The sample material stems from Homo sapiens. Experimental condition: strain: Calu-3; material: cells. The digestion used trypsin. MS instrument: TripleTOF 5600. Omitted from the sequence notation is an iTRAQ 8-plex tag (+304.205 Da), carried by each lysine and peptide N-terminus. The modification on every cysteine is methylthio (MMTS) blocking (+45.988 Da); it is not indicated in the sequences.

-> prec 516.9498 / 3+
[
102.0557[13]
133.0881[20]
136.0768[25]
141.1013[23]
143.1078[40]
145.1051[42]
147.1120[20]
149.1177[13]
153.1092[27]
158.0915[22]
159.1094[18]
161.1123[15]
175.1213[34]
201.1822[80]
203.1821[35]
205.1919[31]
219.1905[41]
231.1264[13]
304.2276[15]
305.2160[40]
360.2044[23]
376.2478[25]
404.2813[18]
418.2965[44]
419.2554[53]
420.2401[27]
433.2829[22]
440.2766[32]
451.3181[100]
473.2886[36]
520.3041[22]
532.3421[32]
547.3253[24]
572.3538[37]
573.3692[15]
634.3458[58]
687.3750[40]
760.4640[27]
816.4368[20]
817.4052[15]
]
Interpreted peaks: 175.12 [y1+ +R] | 360.20 [y3+ +NA] | 473.29 [y4+ +L] | 572.35 [y5+ +V] | 687.38 [y6+ +D] | 816.44 [y7+ +E] | 419.26 [b1+ +N] | 520.30 [b2+ +T] | 634.35 [b3+ +N] | 158.09 [y1-NH3+] | 102.06 [immonium E] | 305.22 [cleaved tag]
Sequence: NTNVEDVLNAR 0.99
PTMs: only the fixed ones; Calculated mass: 1547.8210 Da; Precursor mass error: +4.2 ppm; Precursor neutral mass: 1547.828 Da; Residues the ladder does not order: N9-A10